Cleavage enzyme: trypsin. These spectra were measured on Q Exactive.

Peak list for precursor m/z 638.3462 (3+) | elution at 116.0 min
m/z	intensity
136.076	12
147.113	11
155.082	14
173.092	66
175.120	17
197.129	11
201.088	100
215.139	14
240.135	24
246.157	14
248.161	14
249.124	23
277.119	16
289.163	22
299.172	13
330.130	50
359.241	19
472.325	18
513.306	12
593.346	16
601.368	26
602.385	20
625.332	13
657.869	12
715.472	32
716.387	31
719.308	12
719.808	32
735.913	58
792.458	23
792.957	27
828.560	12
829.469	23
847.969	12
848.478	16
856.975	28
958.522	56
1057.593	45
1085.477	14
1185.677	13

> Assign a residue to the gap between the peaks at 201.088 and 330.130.
gap=129.042; residue=glutamate (E); residue mass=129.043

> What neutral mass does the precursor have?
1912.017 Da, obtained as 3 × (m/z − 1.00728).

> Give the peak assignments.
b2+ 201.088 | a2+ 173.092 | y13++ 735.913 | y8+ 958.522 | b3+ 330.130 | y9+ 1057.593 | y15++ 856.975 | y14++ 13C 792.957 | y5+ 601.368 | y14++ 792.458 | y3+ 359.241 | y4+ 472.325 | y1+ 175.120 | y15-H2O++ 13C 848.478 | y10++ 593.346 | y2+ 246.157 | y10+ 1185.677 | y11++ 657.869 | y15-H2O++ 847.969

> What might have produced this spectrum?
1) AEELGVEKVELDELLAR (0.99)

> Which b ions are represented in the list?
b2 and b3.